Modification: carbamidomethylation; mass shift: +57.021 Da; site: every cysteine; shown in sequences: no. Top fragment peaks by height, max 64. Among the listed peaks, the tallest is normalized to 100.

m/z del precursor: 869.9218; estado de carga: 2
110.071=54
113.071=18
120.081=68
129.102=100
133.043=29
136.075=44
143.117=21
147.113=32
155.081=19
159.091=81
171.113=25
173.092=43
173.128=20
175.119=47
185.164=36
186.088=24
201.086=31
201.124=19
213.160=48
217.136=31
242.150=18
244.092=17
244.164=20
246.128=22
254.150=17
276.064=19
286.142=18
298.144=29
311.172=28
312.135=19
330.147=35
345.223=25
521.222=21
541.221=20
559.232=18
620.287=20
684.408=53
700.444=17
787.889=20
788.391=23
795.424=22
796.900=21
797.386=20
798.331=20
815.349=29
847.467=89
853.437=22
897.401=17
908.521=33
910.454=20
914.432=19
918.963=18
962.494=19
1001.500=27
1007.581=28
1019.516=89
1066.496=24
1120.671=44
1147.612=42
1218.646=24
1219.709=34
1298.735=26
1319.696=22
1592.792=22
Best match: SLWSQAADLFESEGAK, uncertain, 60%
Precursor neutral mass: 1737.829 Da
Annotation:
129.102 y1-H2O
159.091 immonium W
120.081 immonium F
147.113 y1
1066.496 y10
620.287 y6
173.128 a2
201.124 b2

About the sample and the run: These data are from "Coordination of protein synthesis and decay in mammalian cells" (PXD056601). Species of origin: Mus musculus. For digestion, trypsin was used. Instrument: Orbitrap Exploris 480; fragmentation: HCD.